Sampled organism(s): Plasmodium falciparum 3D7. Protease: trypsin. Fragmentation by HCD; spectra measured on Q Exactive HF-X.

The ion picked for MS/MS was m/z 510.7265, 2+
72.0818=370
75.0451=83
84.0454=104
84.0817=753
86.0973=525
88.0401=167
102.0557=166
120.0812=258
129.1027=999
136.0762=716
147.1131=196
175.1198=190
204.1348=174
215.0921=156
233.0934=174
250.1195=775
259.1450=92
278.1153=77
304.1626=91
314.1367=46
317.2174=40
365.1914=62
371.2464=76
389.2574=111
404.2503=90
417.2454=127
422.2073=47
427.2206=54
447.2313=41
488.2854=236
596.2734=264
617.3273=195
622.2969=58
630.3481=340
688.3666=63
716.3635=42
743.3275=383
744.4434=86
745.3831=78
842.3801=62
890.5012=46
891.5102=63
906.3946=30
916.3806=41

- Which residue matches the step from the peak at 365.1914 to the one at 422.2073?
  The interval measures 57.0159 and matches glycine (G), residue mass 57.0215.

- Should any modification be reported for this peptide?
  Nope.

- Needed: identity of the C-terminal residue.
  K = lysine.

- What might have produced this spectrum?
  1) NYFSSGSMK - almost certain

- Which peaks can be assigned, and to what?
  129.1027 is y1-H2O | 250.1195 is a2 | 84.0817 is K-NH3 immonium | 136.0762 is Y immonium | 743.3275 is y7 | 596.2734 is y6 | 120.0812 is F immonium | 147.1131 is y1 | 278.1153 is b2 | 365.1914 is y3 | 422.2073 is y4 | 906.3946 is y8
Likely also present: VGGHAAEYGAEALER, charge 3, m/z 510.58; its peaks: 175.1198 is y1 | 304.1626 is y2 | 417.2454 is y3 | 488.2854 is y4 | 617.3273 is y5 | 622.2969 is b7 | 688.3666 is y6 | 745.3831 is y7 | 842.3801 is b9